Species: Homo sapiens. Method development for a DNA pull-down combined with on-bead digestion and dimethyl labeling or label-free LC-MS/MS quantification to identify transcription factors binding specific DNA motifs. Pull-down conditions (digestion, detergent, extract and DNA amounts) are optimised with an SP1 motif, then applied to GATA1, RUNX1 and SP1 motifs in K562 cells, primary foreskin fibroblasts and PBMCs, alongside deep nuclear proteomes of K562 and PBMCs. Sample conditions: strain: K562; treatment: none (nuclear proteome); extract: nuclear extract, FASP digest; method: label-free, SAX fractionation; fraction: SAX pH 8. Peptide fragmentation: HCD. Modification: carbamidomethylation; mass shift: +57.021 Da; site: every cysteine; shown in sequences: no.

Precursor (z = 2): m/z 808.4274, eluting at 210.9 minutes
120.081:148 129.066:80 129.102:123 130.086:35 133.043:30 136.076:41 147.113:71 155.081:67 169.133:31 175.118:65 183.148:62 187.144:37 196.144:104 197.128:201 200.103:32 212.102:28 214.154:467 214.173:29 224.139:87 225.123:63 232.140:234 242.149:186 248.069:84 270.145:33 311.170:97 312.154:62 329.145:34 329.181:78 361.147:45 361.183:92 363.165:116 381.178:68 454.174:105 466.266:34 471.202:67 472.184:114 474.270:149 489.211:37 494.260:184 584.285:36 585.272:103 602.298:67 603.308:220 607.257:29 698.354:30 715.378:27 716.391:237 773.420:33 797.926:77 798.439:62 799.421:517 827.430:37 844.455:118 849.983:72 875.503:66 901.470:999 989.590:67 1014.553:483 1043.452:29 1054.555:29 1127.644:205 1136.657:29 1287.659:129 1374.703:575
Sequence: QISCLLGQIELEGR
Confidence: high, 99%
Mods: only the fixed ones
Theoretical neutral mass: 1614.8399 Da
Explained intensity: 72%
Backbone bonds with an ion: 12 of 13
Source protein: DNA-directed RNA polymerase I subunit RPA1 (POLR1A, O95602)
Measured neutral mass: 1614.840 Da
Order not fixed by the main ion series: Q1-I2
Peak annotations: 133.043 (immonium C(cam)) | 175.118 (y1+) | 214.154 (a2+) | 224.139 (b2-H2O+) | 225.123 (b2-NH3+) | 232.140 (y2+) | 242.149 (b2+) | 248.069 (int. SC) | 311.170 (b3-H2O+) | 312.154 (b3-NH3+) | 329.181 (b3+) | 361.183 (y3+) | 471.202 (b4-H2O+) | 472.184 (b4-NH3+) | 474.270 (y4+) | 489.211 (b4+) | 584.285 (b5-H2O+) | 585.272 (b5-NH3+) | 602.298 (b5+) | 603.308 (y5+) | 698.354 (b6-NH3+) | 715.378 (b6+) | 716.391 (y6+) | 799.421 (precursor-H2O++) | 827.430 (y7-NH3+) | 844.455 (y7+) | 901.470 (y8+) | 1014.553 (y9+) | 1127.644 (y10+) | 1287.659 (y11+) | 1374.703 (y12+)